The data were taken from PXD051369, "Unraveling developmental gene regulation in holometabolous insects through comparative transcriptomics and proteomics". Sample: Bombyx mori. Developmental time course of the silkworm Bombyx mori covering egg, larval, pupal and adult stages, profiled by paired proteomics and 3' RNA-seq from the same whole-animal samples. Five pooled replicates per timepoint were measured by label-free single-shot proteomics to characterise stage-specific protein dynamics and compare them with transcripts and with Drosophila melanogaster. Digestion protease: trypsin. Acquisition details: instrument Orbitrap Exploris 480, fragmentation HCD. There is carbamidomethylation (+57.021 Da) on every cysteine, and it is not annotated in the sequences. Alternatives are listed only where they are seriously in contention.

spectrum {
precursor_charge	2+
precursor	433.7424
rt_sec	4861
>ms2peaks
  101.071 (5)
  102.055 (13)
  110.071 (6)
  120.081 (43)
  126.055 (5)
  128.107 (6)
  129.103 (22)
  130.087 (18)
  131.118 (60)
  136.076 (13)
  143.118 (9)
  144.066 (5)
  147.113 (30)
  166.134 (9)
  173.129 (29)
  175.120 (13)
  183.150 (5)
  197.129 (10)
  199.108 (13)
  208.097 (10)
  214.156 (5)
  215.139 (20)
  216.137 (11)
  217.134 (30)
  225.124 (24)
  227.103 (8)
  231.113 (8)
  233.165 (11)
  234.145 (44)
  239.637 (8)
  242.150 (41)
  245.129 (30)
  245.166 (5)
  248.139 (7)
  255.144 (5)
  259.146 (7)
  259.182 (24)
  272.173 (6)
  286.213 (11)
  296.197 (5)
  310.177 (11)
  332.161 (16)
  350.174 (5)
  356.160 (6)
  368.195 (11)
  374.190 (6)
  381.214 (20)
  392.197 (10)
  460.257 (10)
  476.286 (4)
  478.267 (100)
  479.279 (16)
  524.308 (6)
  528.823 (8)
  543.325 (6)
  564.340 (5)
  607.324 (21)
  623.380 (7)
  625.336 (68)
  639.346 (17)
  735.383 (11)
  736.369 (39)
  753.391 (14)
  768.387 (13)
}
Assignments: 101.07 (Imm-Q), 120.08 (Imm-F), 129.10 (y1-H2O), 130.09 (y1-NH3), 147.11 (y1), 214.16 (a2), 216.14 (y2-H2O), 217.13 (internal FP-CO), 225.12 (b2-NH3), 234.15 (y2), 239.64 (y4^2), 242.15 (b2), 245.13 (internal FP), 332.16 (internal PFS), 368.20 (y6-H2O^2), 381.21 (y3), 392.20 (internal FPF), 460.26 (y4-H2O), 478.27 (y4), 607.32 (y5-H2O), 625.34 (y5), 735.38 (y6-H2O), 736.37 (y6-NH3), 753.39 (y6)
Proposed peptide: IQFPFSK (prob. 99%)
Molecular formula: C43H63N9O10 | Error: +0.5 ppm | Share of listed intensity explained: 59% | Source protein: 5-hydroxyisourate hydrolase (A0A8R1WJ59) | Precursor neutral mass: 865.470 Da | Stretches of unproven order: none